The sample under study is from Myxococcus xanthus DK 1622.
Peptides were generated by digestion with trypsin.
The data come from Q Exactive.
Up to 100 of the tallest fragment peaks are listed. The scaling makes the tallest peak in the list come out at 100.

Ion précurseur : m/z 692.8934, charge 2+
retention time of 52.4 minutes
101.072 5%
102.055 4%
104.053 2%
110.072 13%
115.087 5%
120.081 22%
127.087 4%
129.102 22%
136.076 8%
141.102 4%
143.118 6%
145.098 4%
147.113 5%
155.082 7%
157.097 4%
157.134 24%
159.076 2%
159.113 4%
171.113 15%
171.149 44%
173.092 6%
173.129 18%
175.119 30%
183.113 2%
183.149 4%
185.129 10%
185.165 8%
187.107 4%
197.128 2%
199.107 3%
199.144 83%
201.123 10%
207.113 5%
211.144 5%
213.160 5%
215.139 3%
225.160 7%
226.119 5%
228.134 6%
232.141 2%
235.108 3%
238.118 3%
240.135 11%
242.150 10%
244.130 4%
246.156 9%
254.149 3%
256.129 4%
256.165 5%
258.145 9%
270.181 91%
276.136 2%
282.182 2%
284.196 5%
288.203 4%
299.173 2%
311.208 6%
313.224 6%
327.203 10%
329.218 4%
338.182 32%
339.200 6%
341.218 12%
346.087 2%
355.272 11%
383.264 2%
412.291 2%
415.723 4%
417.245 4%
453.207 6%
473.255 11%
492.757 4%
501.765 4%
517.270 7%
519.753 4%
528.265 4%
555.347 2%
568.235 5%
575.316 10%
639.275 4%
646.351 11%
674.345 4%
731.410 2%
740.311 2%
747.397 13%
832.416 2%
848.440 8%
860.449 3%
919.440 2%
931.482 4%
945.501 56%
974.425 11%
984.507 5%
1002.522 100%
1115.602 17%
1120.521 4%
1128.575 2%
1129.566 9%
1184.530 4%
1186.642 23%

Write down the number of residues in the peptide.
The peptide is 14 residues long.

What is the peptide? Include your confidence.
VVAIGPTTASALER, 0.99

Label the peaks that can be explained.
102.055 -> immonium E; 127.087 -> internal GP-CO; 143.118 -> internal VA-CO; 145.098 -> internal TA-CO; 155.082 -> internal GP; 157.134 -> internal AI-CO; 159.076 -> internal AS; 171.113 -> internal VA; 171.149 -> a2; 173.092 -> internal TA; 175.119 -> y1; 185.129 -> internal AI; 199.107 -> internal PT; 199.144 -> b2; 238.118 -> internal GPT-H2O; 242.150 -> internal AIG; 256.129 -> internal GPT; 270.181 -> b3; 284.196 -> internal VAI; 339.200 -> internal AIGP; 341.218 -> internal VAIG; 355.272 -> a4; 383.264 -> b4; 415.723 -> y8-H2O++; 417.245 -> y3; 473.255 -> y9++; 492.757 -> y10-H2O++; 501.765 -> y10++; 575.316 -> y5; 646.351 -> y6; 747.397 -> y7; 848.440 -> y8; 945.501 -> y9; 984.507 -> y10-H2O; 1002.522 -> y10; 1115.602 -> y11; 1186.642 -> y12

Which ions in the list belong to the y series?
y1, y3, y5, y6, y7, y8, y9, y10, y11 and y12.